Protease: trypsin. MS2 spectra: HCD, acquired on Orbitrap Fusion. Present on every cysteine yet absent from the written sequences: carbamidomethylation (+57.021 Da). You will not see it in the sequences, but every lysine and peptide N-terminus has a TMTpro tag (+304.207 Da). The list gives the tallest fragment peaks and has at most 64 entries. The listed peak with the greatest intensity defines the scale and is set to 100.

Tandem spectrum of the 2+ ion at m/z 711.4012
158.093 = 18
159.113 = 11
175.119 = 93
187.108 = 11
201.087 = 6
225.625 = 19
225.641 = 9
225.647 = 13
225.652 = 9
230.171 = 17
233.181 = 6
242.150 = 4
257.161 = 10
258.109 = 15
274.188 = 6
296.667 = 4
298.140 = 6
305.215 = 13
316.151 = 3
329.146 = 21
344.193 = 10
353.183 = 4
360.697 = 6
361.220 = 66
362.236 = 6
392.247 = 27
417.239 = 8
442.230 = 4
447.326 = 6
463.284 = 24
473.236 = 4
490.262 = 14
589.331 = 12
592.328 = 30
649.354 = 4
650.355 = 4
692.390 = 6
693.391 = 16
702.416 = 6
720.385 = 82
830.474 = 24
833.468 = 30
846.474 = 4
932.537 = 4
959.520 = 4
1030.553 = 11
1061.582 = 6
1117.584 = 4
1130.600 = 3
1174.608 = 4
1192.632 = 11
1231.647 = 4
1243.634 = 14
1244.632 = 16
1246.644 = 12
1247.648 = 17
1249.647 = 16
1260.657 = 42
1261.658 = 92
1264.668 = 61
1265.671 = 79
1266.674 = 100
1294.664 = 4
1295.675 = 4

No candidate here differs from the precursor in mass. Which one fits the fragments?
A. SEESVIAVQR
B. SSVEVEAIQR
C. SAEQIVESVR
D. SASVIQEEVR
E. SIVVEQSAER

Answer: C, SAEQIVESVR.

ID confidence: 99%
Annotated peaks: y1 = 175.119; y2 = 274.188; y3 = 361.220; y4 = 490.262; y5 = 589.331; y6 = 702.416; y7 = 830.474; y8 = 959.520; y9 = 1030.553; b1 = 392.247; b2 = 463.284; b3 = 592.328; b4 = 720.385; b5 = 833.468; b6 = 932.537; b7 = 1061.582; y1-NH3 = 158.093; y2-NH3 = 257.161; y3-NH3 = 344.193; y4-NH3 = 473.236; b8-H2O = 1130.600; a4 = 692.390; internal SV-CO = 159.113; internal SV = 187.108; internal AE = 201.087; internal QI = 242.150; internal EQ = 258.109; internal VES-H2O = 298.140; internal VES = 316.151; internal AEQ = 329.146; internal AEQI = 442.230; whole tag = 305.215